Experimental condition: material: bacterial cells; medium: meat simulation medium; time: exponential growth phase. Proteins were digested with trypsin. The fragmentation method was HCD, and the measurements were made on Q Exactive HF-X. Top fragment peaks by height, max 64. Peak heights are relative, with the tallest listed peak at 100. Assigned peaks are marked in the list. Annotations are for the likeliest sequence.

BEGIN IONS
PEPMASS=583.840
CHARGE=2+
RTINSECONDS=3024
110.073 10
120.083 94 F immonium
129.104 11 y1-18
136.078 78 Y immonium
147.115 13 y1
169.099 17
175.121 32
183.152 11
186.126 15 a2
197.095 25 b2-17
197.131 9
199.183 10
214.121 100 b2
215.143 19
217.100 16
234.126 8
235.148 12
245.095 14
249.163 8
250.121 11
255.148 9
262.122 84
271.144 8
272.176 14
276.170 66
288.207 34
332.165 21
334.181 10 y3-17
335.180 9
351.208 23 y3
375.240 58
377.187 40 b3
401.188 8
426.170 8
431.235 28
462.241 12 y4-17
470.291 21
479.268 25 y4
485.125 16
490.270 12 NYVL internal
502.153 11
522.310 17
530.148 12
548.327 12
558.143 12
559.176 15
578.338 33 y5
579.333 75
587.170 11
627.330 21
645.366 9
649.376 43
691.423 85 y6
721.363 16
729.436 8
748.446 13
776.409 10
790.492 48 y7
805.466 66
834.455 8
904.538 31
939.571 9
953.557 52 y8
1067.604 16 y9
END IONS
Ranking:
  VNYVLVQGFK: 0.99
Modifications: none; Molecular formula: C56H87N13O14; Theoretical neutral mass: 1165.6495 Da; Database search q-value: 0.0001; Precursor neutral mass: 1165.665 Da; Order not shown by the fragments: G8-F9